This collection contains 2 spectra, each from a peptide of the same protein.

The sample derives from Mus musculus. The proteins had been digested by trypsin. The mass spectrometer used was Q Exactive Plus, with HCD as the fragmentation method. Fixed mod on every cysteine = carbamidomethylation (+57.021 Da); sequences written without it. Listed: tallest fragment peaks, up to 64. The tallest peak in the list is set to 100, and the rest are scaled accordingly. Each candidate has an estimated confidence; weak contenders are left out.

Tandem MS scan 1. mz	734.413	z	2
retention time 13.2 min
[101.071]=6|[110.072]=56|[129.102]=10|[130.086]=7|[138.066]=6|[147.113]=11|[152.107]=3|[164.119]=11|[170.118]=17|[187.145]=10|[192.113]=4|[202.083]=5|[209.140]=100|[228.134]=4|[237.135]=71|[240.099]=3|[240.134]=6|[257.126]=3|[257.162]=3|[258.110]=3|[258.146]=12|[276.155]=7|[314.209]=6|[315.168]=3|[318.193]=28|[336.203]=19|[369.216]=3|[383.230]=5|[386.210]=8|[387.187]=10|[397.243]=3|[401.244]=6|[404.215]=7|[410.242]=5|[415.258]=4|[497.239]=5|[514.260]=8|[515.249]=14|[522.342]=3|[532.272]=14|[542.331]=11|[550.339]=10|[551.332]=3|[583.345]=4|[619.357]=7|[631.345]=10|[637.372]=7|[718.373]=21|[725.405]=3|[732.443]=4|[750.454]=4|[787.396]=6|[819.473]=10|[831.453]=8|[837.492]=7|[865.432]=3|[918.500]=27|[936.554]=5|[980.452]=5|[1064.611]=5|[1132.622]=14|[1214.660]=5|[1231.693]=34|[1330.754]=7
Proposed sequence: HVVK(hib)SISVQQEK
Estimated probability: 90%
Identified fragments: 101.071 Imm-Q, 110.072 Imm-H, 129.102 y1-H2O+, 130.086 y1-NH3+, 147.113 y1+, 209.140 a2+, 228.134 VQ internal, 237.135 b2+, 240.099 QE-H2O internal, 257.126 QQ internal, 258.110 QE internal, 258.146 y2-H2O+, 276.155 y2+, 314.209 VK(hib) internal, 315.168 SVQ internal, 318.193 b3-H2O+, 336.203 b3+, 383.230 VK(hib)S-H2O internal, 386.210 y3-H2O+, 387.187 y3-NH3+, 397.243 K(hib)SI-H2O internal, 401.244 VK(hib)S internal, 404.215 y3+, 410.242 b7-H2O++, 415.258 K(hib)SI internal, 514.260 y4-H2O+, 515.249 y4-NH3+, 522.342 a4+, 532.272 y4+, 550.339 b4+, 619.357 b5-H2O+, 631.345 y5+, 637.372 b5+, 718.373 y6+, 725.405 precursor-H2O++, 732.443 b6-H2O+, 750.454 b6+, 819.473 b7-H2O+, 831.453 y7+, 837.492 b7+, 918.500 y8+, 936.554 b8+, 1064.611 b9+, 1132.622 y9+, 1214.660 y10-NH3+, 1231.693 y10+, 1330.754 y11+

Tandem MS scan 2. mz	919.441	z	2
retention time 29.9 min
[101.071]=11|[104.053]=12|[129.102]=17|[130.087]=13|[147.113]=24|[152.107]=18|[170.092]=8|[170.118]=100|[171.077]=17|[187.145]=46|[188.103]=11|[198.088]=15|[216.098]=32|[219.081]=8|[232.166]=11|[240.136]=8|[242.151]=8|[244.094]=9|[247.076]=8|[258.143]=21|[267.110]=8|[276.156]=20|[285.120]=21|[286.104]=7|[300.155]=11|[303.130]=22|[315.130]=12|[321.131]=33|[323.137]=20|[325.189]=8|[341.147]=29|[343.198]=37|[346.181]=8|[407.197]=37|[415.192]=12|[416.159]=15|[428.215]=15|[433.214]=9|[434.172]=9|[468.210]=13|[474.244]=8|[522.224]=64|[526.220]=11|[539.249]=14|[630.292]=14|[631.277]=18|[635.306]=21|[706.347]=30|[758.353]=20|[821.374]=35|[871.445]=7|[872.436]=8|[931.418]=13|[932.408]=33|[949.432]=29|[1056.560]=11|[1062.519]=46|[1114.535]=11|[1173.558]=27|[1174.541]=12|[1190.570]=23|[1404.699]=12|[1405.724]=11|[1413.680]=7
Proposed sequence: QSSMK(hib)QIQDAIDMEK
Estimated probability: 90%
Identified fragments: 101.071 a1+, 104.053 Imm-M, 129.102 y1-H2O+, 130.087 y1-NH3+, 147.113 y1+, 188.103 a2+, 198.088 b2-H2O+, 216.098 b2+, 219.081 SM internal, 242.151 QI internal, 244.094 QD internal, 247.076 DM internal, 258.143 y2-H2O+, 276.156 y2+, 285.120 b3-H2O+, 286.104 b3-NH3+, 300.155 DAI internal, 303.130 b3+, 315.130 QDA internal, 343.198 K(hib)Q internal, 346.181 MK(hib) internal, 407.197 y3+, 416.159 b4-H2O+, 428.215 IQDA internal, 433.214 SMK(hib) internal, 434.172 b4+, 522.224 y4+, 630.292 b5-H2O+, 631.277 b5-NH3+, 635.306 y5+, 706.347 y6+, 758.353 b6-H2O+, 821.374 y7+, 871.445 b7-H2O+, 931.418 y8-H2O+, 932.408 y8-NH3+, 949.432 y8+, 1062.519 y9+, 1173.558 y10-NH3+, 1190.570 y10+, 1404.699 y11+, 1413.680 b12-H2O+

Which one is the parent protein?
ATP synthase peripheral stalk subunit b, mitochondrial (Atp5pb, Q9CQQ7).

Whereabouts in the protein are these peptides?
QSSMKQIQDAIDMEK (140-154), HVVKSISVQQEK (222-233).

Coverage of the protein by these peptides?
Sequence coverage is 11% (27 of 256 residues).